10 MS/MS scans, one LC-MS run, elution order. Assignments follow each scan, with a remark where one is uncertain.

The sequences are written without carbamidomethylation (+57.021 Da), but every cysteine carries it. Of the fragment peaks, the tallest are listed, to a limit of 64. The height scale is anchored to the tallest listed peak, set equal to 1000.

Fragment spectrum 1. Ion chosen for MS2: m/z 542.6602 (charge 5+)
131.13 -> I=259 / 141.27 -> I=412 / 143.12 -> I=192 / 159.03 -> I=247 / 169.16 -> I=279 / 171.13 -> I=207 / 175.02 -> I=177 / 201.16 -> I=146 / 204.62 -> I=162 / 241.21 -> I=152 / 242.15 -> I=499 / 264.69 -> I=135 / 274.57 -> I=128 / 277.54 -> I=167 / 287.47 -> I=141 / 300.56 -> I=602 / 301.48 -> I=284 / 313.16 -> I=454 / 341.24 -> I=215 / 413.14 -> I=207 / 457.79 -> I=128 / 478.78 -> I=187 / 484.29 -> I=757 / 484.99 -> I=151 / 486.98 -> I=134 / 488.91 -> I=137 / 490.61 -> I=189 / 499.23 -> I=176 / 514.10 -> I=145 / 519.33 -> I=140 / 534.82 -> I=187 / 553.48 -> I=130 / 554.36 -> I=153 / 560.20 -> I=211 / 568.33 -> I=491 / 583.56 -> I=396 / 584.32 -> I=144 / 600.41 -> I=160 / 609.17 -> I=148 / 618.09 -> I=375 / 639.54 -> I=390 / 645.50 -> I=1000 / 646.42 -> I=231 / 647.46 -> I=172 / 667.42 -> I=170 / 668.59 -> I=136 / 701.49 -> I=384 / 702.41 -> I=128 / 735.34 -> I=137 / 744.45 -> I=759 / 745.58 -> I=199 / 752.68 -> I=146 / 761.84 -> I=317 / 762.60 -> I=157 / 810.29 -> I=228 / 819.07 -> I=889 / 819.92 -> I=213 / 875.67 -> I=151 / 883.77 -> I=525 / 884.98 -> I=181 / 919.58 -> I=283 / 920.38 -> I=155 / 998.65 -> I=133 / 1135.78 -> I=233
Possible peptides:
  GTPASCTTPAEN[Deamidated]GMVVHTQTDKLHR (prob. 0.85)
  something unlisted (prob. 0.15)
Error: -0.0 ppm
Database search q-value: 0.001
From protein: Formate dehydrogenase subunit alpha (BK022_05315, A0A1S1P3A3)
Peaks accounted for: 645.50 [y17 3+], 819.07 [y14 2+], 883.77 [y15 2+], 568.33 [y9 2+], 618.09 [y10 2+], 761.84 [y13 2+], 131.13 [a2], 159.03 [b2], 1135.78 [y9], 175.02 [y1], 667.42 [y11 2+], 998.65 [y8], 553.48 [y4]

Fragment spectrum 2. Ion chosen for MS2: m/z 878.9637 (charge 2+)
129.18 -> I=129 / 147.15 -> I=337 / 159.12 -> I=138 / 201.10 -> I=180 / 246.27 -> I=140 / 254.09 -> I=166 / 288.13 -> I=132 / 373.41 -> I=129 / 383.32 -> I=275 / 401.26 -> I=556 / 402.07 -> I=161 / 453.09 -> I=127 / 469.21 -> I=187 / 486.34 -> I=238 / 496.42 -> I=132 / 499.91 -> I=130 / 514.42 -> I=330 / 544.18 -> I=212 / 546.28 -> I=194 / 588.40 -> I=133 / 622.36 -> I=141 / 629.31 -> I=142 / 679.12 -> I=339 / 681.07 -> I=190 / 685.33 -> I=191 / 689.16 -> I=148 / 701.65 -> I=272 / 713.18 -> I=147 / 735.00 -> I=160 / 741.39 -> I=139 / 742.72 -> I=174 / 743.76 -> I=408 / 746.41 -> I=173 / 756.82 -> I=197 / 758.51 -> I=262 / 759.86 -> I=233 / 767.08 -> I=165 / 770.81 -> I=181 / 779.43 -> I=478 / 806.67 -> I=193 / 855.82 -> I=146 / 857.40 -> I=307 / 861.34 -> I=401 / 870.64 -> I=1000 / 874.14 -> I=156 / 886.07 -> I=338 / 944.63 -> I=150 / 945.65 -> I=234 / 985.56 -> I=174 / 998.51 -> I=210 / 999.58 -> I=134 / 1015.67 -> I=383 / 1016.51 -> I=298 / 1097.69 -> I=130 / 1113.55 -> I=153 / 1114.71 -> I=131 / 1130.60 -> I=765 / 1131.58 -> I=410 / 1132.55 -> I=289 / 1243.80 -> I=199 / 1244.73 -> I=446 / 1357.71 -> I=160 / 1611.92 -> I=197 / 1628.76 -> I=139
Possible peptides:
  LSAELLDAAN[Deamidated]NRGNAVK (prob. 0.95)
Error: +0.8 ppm
From protein: Small ribosomal subunit protein uS7 (rpsG, A9W4P7)
Peaks accounted for: 1130.60 [y11], 401.26 [b4], 1131.58 [y11 isotope], 743.76 [y14 2+], 1015.67 [y10], 679.12 [y13 2+], 147.15 [y1], 514.42 [b5], 1016.51 [y10 isotope], 383.32 [b4-H2O], 758.51 [y7], 486.34 [a5], 1243.80 [y12], 201.10 [b2], 402.07 [b4 isotope], 1113.55 [b11 or y11-NH3], 944.63 [y9], 622.36 [y12 2+], 246.27 [y2], 741.39 [y7-NH3], 999.58 [b10], 496.42 [b5-H2O], 129.18 [y1-H2O]

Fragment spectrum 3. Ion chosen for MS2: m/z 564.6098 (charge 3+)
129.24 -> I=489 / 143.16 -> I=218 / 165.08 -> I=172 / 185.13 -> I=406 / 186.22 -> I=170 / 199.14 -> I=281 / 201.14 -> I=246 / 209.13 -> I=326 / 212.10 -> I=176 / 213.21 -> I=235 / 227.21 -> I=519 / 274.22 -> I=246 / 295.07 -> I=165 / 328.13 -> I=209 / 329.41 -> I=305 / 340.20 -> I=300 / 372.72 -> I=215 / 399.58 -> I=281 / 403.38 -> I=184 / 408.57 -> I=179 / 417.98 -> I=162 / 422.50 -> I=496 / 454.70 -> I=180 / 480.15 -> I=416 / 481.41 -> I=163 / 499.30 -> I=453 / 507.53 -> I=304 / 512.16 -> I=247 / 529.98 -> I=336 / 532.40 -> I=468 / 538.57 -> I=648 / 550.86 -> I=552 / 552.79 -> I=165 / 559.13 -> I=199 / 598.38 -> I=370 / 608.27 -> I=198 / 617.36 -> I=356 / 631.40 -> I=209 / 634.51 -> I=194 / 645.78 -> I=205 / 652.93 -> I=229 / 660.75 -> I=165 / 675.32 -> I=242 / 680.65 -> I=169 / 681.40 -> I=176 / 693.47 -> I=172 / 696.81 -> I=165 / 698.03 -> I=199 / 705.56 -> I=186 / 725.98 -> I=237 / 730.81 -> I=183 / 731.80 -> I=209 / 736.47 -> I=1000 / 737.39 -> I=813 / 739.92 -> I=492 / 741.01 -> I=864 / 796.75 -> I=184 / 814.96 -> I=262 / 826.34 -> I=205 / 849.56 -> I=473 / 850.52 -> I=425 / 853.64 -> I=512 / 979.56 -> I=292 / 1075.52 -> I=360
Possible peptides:
  [Carbamyl]-DLHAHPEIGFEEVR (prob. 0.55)
  something unlisted (prob. 0.45)
Peaks accounted for: 736.47 [y6], 538.57 [y9 2+], 422.50 [b7 2+], 849.56 [y7], 532.40 [y4], 1075.52 [y9], 617.36 [b5], 507.53 [b9 2+], 512.16 [y13 3+], 274.22 [y2], 403.38 [y3]

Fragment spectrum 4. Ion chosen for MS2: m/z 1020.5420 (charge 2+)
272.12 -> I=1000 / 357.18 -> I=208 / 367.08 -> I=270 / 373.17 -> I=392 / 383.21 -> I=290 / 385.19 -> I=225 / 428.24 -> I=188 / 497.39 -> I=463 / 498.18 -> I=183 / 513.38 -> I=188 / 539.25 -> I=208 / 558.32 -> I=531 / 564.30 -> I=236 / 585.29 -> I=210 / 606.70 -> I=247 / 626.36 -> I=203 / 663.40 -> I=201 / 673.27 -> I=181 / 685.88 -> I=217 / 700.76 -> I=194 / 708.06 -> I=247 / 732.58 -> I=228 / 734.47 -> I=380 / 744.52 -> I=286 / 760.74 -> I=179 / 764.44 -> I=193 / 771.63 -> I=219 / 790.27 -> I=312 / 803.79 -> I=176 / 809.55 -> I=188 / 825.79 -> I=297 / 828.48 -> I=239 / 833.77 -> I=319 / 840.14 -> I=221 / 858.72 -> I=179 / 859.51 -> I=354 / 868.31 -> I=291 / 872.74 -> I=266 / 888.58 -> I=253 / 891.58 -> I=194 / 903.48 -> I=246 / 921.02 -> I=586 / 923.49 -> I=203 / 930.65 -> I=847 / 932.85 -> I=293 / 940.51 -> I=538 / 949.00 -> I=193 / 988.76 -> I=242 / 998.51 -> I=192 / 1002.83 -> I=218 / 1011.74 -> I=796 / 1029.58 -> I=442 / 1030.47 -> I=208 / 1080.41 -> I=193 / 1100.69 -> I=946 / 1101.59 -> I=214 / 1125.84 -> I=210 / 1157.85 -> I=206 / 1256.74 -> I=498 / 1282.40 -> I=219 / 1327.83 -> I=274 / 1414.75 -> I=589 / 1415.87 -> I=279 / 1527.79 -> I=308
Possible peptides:
  EAAIQLSNIAVADAN[Deamidated]GKPTR (prob. 0.99)
Error: +2.3 ppm
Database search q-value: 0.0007
From protein: Large ribosomal subunit protein uL24 (rplX, A9W4S9)
Peaks accounted for: 272.12 [b3], 1100.69 [y11], 930.65 [y9], 1011.74 [p-H2O 2+], 1414.75 [y14], 940.51 [b9], 558.32 [y5], 1029.58 [y10], 373.17 [y3], 859.51 [y8], 1527.79 [y15], 744.52 [y7], 1415.87 [y14 isotope], 1327.83 [y13], 367.08 [b4-H2O], 708.06 [y14 2+], 828.48 [y16 2+], 385.19 [b4], 1101.59 [y11 isotope], 357.18 [a4], 1030.47 [y10 isotope], 626.36 [b6], 923.49 [b9-NH3], 764.44 [y15 2+], 809.55 [b8-H2O], 513.38 [b5], 673.27 [y6]

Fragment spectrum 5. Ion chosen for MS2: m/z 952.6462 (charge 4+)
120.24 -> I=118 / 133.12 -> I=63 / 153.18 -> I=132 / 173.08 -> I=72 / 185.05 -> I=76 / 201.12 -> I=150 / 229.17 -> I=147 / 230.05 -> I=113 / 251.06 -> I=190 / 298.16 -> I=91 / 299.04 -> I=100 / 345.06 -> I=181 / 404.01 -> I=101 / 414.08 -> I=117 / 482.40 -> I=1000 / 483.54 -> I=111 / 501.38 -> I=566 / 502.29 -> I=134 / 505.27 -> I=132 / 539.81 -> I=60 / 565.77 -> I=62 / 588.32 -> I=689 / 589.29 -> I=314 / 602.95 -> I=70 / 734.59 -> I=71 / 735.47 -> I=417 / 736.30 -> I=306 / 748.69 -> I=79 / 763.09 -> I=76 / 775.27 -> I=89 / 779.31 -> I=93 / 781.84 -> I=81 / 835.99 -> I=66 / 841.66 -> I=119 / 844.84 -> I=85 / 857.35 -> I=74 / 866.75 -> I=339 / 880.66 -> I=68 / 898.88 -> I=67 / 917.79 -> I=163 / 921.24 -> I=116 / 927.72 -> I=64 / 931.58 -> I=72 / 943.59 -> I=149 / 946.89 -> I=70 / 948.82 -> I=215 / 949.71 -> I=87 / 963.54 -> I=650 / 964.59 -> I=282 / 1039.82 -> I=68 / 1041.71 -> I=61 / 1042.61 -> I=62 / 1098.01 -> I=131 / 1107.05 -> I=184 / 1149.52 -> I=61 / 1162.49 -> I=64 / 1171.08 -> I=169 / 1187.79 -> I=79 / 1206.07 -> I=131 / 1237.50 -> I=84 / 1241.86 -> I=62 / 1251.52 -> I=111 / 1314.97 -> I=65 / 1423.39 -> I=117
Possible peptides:
  WKVGDEVIVHCN[Deamidated]QDDGDDEECNGGDPMFSPTQR (prob. 0.45)
  WKVGDEVIVHCNQDDGDDEECN[Deamidated]GGDPMFSPTQR (prob. 0.20)
  WKVGDEVIVHCNQ[Deamidated]DDGDDEECNGGDPMFSPTQR (prob. 0.15)
  something unlisted (prob. 0.20)
The peaks do not settle the modification site.
Peaks accounted for (first sequence): 482.40 [y8 2+], 588.32 [y5], 963.54 [y8], 501.38 [y4], 735.47 [y6], 589.29 [y5 isotope], 964.59 [y8 isotope], 1107.05 [b19 2+], 502.29 [y4 isotope], 1098.01 [b19-H2O 2+], 841.66 [b14 2+], 120.24 [immonium F], 1423.39 [b25 2+], 1251.52 [b21 2+], 298.16 [b2-NH3], 898.88 [b15 2+], 1042.61 [b18 2+], 539.81 [y9 2+]

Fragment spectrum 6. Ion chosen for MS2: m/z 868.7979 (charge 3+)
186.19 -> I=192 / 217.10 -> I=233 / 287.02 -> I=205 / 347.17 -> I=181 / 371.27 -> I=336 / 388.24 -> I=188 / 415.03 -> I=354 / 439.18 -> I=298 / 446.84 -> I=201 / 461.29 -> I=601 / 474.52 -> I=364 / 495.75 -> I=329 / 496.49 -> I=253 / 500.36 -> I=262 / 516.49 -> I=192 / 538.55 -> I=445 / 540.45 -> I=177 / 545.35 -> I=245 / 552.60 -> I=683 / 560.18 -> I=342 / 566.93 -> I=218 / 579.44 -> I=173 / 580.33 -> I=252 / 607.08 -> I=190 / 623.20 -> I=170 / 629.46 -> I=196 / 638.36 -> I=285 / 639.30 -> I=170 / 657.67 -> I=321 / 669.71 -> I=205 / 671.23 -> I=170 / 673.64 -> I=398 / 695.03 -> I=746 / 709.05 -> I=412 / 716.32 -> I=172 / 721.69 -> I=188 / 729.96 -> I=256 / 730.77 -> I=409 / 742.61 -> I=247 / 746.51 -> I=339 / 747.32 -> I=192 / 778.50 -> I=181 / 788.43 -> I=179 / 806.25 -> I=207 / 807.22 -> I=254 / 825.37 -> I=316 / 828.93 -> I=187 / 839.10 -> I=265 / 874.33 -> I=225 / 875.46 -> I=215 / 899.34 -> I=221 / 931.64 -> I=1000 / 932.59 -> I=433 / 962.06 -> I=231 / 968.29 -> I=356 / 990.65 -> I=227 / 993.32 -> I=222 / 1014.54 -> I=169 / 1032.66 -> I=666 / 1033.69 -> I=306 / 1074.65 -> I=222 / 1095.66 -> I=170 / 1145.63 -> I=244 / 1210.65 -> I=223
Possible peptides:
  [Carbamyl]-AATKPHEVLLVADALTGQDAVNTAR (prob. 0.80)
  something unlisted (prob. 0.20)
Peaks accounted for: 931.64 [y9], 695.03 [b13 2+], 552.60 [b10 2+], 1032.66 [y10], 461.29 [y4], 932.59 [y9 isotope], 730.77 [b14 2+], 560.18 [y5], 746.51 [y7], 495.75 [b9 2+], 1033.69 [y10 isotope], 742.61 [y15-H2O 2+], 1145.63 [y11], 990.65 [b9], 874.33 [y8], 1210.65 [y23 2+], 287.02 [b3], 186.19 [b2], 747.32 [y7 isotope], 721.69 [b14-H2O 2+], 778.50 [b7], 347.17 [y3], 1095.66 [y21 2+]

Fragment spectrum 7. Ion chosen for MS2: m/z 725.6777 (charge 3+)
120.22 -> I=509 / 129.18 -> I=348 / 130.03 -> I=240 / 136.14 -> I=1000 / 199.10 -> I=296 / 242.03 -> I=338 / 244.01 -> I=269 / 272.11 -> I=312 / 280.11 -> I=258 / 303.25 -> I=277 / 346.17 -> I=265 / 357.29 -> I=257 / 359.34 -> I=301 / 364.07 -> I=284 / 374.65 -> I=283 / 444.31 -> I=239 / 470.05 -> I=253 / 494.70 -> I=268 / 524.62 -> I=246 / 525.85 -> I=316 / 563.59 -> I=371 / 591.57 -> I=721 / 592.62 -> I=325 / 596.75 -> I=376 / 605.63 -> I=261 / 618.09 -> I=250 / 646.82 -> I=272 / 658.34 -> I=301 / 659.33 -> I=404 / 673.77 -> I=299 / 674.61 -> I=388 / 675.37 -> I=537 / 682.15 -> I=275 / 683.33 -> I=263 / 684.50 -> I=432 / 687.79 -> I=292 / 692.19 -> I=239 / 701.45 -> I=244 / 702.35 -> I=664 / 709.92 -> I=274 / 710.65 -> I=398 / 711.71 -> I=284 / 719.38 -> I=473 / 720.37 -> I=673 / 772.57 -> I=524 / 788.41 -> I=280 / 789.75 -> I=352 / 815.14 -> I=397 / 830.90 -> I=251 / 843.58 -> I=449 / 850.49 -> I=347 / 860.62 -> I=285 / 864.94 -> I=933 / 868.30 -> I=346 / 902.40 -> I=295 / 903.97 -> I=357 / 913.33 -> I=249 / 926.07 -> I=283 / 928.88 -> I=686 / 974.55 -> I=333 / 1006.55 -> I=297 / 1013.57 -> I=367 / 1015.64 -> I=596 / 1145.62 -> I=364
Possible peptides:
  [Carbamyl]-GTREGDLADGFYMQPTVFK (prob. 0.75)
  something unlisted (prob. 0.25)
Peaks accounted for: 136.14 [immonium Y], 591.57 [y5], 702.35 [y12 2+], 772.57 [b7], 120.22 [immonium F], 719.38 [y6], 843.58 [b8], 659.33 [b6], 1013.57 [y8], 129.18 [y1-H2O], 850.49 [y7], 592.62 [y5 isotope], 701.45 [y6-H2O]

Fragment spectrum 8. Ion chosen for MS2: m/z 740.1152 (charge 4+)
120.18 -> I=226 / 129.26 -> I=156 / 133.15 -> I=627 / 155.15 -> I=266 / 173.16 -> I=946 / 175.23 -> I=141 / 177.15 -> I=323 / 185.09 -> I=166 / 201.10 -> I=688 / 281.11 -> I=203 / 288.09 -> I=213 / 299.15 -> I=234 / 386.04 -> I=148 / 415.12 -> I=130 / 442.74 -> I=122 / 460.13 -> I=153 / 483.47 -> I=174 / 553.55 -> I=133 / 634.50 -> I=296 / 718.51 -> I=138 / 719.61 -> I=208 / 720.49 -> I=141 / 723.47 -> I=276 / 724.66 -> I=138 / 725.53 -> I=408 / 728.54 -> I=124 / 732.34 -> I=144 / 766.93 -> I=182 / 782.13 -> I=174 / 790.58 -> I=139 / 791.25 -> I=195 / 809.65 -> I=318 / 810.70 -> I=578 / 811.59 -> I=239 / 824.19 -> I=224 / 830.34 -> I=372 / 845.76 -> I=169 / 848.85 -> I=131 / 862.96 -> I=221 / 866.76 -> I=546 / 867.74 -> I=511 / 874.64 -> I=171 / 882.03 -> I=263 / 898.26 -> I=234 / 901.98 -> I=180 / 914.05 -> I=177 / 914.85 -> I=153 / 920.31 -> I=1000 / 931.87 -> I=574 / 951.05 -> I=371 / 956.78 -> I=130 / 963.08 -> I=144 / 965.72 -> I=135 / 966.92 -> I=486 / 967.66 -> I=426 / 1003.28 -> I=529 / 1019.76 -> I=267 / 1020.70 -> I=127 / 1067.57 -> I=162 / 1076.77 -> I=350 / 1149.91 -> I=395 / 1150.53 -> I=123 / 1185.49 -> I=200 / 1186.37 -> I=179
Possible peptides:
  AEN[Deamidated]GDTAFLDKPESEEEEVFFALLKK (prob. 0.35)
  something unlisted (prob. 0.65)
Peaks accounted for: 920.31 [b9], 173.16 [a2], 201.10 [b2], 866.76 [y7], 1149.91 [y19 2+], 1019.76 [y17 2+], 299.15 [b3-NH3], 898.26 [y15 2+], 120.18 [immonium F], 288.09 [a3], 719.61 [y6], 766.93 [y19 3+], 483.47 [y8 2+ or y4-H2O], 460.13 [a5], 963.08 [y25 3+], 790.58 [y20 3+], 965.72 [y8]

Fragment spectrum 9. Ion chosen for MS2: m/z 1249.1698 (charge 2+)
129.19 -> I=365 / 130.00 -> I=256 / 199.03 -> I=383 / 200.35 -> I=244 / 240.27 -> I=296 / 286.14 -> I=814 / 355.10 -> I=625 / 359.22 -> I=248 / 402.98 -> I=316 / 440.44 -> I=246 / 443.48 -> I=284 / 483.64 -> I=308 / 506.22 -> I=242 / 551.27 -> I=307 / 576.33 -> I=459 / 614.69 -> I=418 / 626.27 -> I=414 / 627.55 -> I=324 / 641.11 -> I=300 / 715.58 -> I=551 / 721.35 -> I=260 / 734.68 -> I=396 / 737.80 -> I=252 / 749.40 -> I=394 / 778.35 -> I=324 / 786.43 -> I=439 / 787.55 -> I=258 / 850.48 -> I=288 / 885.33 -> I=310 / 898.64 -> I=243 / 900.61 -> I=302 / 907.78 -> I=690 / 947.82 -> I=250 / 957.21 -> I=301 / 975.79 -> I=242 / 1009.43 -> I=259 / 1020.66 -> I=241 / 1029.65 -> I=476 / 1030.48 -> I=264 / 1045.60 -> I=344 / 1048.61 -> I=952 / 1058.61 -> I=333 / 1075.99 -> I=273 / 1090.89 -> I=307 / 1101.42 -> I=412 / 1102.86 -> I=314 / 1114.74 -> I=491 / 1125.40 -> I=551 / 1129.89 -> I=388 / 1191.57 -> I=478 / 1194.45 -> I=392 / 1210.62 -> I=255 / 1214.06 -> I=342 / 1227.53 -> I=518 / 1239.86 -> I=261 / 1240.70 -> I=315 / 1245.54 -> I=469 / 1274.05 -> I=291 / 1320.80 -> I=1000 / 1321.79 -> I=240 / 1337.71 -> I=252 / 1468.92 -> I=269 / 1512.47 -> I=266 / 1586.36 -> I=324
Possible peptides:
  DAVILEKMEFPEPVIEIAVEPK picked at isotope +1 (prob. 0.25)
  YTRLDPLSPARHGQALFQSALR (prob. 0.20)
  something unlisted (prob. 0.55)
The fragments do not clearly separate these candidates.
Peaks accounted for (first sequence): 1320.80 [y12], 286.14 [b3], 1191.57 [y21 2+], 1029.65 [b9], 734.68 [y13 2+], 129.19 [y1-H2O], 900.61 [b8], 641.11 [b6], 1030.48 [b9 isotope], 1239.86 [p-H2O 2+], 898.64 [y8], 1321.79 [y12 isotope]

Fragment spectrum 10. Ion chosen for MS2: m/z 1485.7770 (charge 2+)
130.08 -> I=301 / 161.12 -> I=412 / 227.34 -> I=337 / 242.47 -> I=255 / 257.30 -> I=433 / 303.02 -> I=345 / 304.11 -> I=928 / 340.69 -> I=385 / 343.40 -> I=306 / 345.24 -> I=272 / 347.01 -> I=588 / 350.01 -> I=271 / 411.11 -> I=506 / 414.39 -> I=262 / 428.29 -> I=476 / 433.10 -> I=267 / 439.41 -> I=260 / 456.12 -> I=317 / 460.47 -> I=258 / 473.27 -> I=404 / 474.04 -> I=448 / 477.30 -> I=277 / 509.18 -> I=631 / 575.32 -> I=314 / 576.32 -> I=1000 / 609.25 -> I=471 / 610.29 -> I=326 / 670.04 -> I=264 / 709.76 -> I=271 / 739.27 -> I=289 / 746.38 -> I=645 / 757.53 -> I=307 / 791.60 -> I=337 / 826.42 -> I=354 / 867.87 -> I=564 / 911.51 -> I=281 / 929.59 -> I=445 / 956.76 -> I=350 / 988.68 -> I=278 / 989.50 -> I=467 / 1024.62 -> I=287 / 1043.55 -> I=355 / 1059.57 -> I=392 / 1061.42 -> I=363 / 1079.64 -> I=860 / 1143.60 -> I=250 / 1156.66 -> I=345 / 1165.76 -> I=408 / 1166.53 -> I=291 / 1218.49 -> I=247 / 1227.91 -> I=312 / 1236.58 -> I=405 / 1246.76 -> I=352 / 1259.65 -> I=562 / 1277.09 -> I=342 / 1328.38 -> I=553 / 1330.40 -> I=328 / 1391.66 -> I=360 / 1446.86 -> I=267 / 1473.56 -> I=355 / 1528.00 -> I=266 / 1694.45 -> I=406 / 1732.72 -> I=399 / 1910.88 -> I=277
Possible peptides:
  STDLGGLLDGISNGVQAIQ[Deamidated]AANQGITSIQK (prob. 0.45)
  STDLGGLLDGISN[Deamidated]GVQAIQAANQGITSIQK (prob. 0.30)
  STDLGGLLDGISNGVQAIQAAN[Deamidated]QGITSIQK (prob. 0.05)
  something unlisted (prob. 0.20)
The peaks do not settle the modification site.
Peaks accounted for (first sequence): 576.32 [y5], 304.11 [b3], 746.38 [y7], 1259.65 [y12], 929.59 [b10], 161.12 [a2], 1059.57 [y10], 1391.66 [y28 2+], 456.12 [b5-H2O], 757.53 [b8], 739.27 [b8-H2O], 1024.62 [b11-H2O], 911.51 [b10-H2O], 988.68 [y9]

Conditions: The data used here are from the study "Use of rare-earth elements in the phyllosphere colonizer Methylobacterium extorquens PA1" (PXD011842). organism=Methylorubrum extorquens PA1. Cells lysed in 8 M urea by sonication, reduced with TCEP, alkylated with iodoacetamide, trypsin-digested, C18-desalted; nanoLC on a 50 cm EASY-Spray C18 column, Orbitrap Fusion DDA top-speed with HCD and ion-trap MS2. The enzyme used for digestion was trypsin. Fragmentation by HCD; spectra measured on Orbitrap Fusion. Expect fragment mass errors of up to 0.5 m/z.